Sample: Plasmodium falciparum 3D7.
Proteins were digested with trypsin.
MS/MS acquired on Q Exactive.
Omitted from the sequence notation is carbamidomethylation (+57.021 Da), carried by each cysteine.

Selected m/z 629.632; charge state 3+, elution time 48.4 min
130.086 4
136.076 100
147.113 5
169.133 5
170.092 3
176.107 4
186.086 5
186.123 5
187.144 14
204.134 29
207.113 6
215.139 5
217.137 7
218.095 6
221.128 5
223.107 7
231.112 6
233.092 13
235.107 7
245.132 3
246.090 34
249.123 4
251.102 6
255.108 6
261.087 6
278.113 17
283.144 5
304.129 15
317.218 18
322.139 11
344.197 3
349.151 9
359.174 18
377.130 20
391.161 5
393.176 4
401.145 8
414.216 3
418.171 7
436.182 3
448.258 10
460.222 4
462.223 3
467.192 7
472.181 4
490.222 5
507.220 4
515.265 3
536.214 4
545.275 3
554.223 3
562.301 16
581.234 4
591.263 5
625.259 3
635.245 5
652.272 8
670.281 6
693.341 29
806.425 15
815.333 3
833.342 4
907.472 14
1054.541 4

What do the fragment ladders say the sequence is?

The neutral mass of the precursor (m/z 629.632, 3+) is 1885.874 Da.

The y-ion series, read from the C-terminus, with a start of 19.018 (water plus a proton):
y1 147.113: +128.095 = K
y2 204.134: +57.021 = G
y3 317.218: +113.084 = L/I
y4 448.258: +131.040 = M
y5 562.301: +114.043 = N
y6 693.341: +131.040 = M
y7 806.425: +113.084 = L/I
y8 907.472: +101.047 = T
y9 1054.541: +147.069 = F
Last y ion to whole peptide (MH+): 832.34 = an open gap

b series, N-terminal residue first, counted from a proton (1.007):
b2 278.113: +277.106 = possibly N + Y (order not shown)
b3 349.151: +71.038 = A
b4 436.182: +87.031 = S
b6 670.281: +234.099 = possibly A + Y, or F + S, or H + P (order not shown)
b7 833.342: +163.061 = Y

The steps fix <gap 277.106>AS<gap 234.099>YFTLMNMLGK, where a mass stands for residues that they leave open. I and L are not distinguished.

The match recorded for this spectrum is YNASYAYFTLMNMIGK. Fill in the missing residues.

Gap 277.106 -> YN (277.106)
Gap 234.099 -> YA (234.100)
Whole peptide: calculated 1885.874 Da, measured 1885.874.

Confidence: 0.99
Annotated peaks: 130.086 -> y1-NH3 | 136.076 -> Imm-Y | 147.113 -> y1 | 186.086 -> NA internal | 186.123 -> y2-H2O | 187.144 -> TL-CO internal | 204.134 -> y2 | 207.113 -> YA-CO internal | 215.139 -> TL internal | 217.137 -> LM-CO internal | 218.095 -> MN-CO internal | 221.128 -> FT-CO internal | 223.107 -> SY-CO internal | 231.112 -> FT-H2O internal | 233.092 -> SY-H2O internal | 235.107 -> YA internal | 245.132 -> LM internal | 246.090 -> MN internal | 249.123 -> FT internal | 251.102 -> SY internal | 261.087 -> b2-NH3 | 278.113 -> b2 | 304.129 -> ASY-H2O internal | 317.218 -> y3 | 322.139 -> ASY internal | 349.151 -> b3 | 359.174 -> LMN internal | 377.130 -> MNM internal | 393.176 -> ASYA internal | 418.171 -> b4-H2O | 436.182 -> b4 | 448.258 -> y4 | 460.222 -> TLMN internal | 545.275 -> y5-NH3 | 562.301 -> y5 | 581.234 -> b5-H2O | 652.272 -> b6-H2O | 670.281 -> b6 | 693.341 -> y6 | 806.425 -> y7 | 815.333 -> b7-H2O | 833.342 -> b7 | 907.472 -> y8 | 1054.541 -> y9